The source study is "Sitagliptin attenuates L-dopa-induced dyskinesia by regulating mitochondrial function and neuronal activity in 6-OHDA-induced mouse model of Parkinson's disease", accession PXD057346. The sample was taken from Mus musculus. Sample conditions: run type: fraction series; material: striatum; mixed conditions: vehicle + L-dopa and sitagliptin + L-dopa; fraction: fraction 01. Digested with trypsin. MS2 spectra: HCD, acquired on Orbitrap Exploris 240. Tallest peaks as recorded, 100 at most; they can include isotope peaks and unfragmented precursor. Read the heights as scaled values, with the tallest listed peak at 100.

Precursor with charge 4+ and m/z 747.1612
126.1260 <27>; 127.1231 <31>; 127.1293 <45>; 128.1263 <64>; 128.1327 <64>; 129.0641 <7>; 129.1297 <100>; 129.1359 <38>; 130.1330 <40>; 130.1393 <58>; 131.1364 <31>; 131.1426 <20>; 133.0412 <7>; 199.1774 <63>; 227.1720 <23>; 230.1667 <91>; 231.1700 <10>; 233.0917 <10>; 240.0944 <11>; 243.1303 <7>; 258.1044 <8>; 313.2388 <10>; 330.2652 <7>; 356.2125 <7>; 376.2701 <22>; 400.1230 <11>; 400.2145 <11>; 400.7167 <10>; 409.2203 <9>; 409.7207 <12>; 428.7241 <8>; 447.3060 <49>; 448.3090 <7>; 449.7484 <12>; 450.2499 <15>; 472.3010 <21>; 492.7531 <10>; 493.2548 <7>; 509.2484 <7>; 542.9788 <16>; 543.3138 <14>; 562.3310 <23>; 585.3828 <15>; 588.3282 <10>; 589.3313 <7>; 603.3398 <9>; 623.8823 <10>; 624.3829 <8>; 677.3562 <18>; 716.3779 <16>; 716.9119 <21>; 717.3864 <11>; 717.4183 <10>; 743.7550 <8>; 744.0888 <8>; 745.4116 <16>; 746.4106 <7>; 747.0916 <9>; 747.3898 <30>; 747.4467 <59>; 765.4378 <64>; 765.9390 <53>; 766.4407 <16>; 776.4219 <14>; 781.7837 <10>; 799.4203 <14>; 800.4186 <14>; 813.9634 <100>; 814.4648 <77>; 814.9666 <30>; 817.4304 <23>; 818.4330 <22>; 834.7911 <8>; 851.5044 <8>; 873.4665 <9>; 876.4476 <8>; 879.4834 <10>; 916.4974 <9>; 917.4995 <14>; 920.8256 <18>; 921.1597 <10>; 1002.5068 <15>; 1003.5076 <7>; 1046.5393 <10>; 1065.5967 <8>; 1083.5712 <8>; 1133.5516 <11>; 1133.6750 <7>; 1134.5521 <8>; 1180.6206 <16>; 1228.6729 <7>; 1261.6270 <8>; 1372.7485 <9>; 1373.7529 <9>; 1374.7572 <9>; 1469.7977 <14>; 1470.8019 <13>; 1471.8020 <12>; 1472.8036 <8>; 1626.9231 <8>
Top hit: IIEQC(cam)LNK(tmt)MPPGEIK(tmt)VDDAK(tmt)
P(correct): 0.99
Mods: carbamidomethylation on C5, a TMT 6/10/11-plex tag on K8, a TMT 6/10/11-plex tag on K15 and a TMT 6/10/11-plex tag on K20 | Elemental formula: C123[13C]12H228N29[15N]3O38S2 | Monoisotopic mass: 2984.6647 Da | Intensity explained: 70% | Cleavages seen: 15 of 19 | Source protein: NADH dehydrogenase [ubiquinone] iron-sulfur protein 2, mitochondrial (Ndufs2, Q91WD5) | Species: Mus musculus | Order taken from the database: C5-L6, N7-K8, G12-E13
Fragment matches:
tag reporter 129.1297
y11(2+) 813.9634
tag ion 230.1667
y11(2+) iso1 814.4648
y10(2+) 765.4378
tag reporter 128.1263
tag reporter 128.1327
a2 199.1774
tag reporter 130.1393
y10(2+) iso1 765.9390
y2 447.3060
tag reporter 127.1293
tag reporter 130.1330
tag reporter 129.1359
tag reporter 127.1231
tag reporter 131.1364
y11(2+) iso2 814.9666
tag reporter 126.1260
y3 562.3310
b2 227.1720
y1 376.2701
y9(2+) 716.9119
int. NK(tmt) 472.3010
tag reporter 131.1426
y4 677.3562
y10(2+) iso2 766.4407
int. C(cam)LNK(tmt) 745.4116
y11(3+) 542.9788
int. LNK(tmt) 585.3828
y5 776.4219
y11(3+) iso1 543.3138
int. EQ-H2O 240.0944
y9(2+) iso1 717.4183
tag ion iso1 231.1700
y7(2+) 623.8823
y12(2+) 879.4834
int. NK(tmt)M 603.3398
y14(3+) 743.7550
y14(3+) iso1 744.0888
y16(3+) 834.7911
int. EQ 258.1044
y11 1626.9231
int. PPGEIK(tmt) 851.5044
y7(2+) iso1 624.3829
y2 iso1 448.3090
y6 1133.6750
immonium C(cam) 133.0412
b8 1228.6729
int. IE 243.1303
int. C(cam)LNK(tmt) iso1 746.4106
b3 356.2125